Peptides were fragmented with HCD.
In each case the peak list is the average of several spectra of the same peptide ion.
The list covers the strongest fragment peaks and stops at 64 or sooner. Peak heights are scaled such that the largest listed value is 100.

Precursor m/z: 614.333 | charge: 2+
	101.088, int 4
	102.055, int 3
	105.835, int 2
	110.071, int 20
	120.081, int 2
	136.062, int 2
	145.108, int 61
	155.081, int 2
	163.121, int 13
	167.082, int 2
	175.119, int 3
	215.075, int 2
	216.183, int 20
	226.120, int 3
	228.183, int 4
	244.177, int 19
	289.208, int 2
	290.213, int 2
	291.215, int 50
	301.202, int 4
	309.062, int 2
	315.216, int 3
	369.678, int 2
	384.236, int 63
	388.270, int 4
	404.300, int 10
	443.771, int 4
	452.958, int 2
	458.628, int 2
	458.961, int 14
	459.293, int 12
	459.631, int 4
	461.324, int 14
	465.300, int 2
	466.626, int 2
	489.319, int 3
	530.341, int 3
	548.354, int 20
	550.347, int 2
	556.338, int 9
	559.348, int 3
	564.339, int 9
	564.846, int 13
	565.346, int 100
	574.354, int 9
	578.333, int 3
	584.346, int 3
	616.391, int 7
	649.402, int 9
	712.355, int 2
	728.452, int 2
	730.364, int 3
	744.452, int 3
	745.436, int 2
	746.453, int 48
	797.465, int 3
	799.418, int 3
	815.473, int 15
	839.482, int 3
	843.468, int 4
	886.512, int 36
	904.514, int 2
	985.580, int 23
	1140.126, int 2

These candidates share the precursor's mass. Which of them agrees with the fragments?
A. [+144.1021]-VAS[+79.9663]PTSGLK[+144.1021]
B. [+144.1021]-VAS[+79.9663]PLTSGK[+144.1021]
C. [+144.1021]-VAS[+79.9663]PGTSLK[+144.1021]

A, peptide [+144.1021]-VAS[+79.9663]PTSGLK[+144.1021].

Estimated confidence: very strong
Peaks accounted for:
mz,ion
565.346,p-H3PO4 2+
384.236,b3-H3PO4
145.108,tag ion
291.215,y1
746.453,y6
886.512,y8-H3PO4
548.354,y4
216.183,a1
244.177,b1
815.473,y7-H3PO4
461.324,y3
404.300,y2
649.402,y5
839.482,b8-H3PO4
315.216,b2
530.341,y4-H2O
728.452,y6-H2O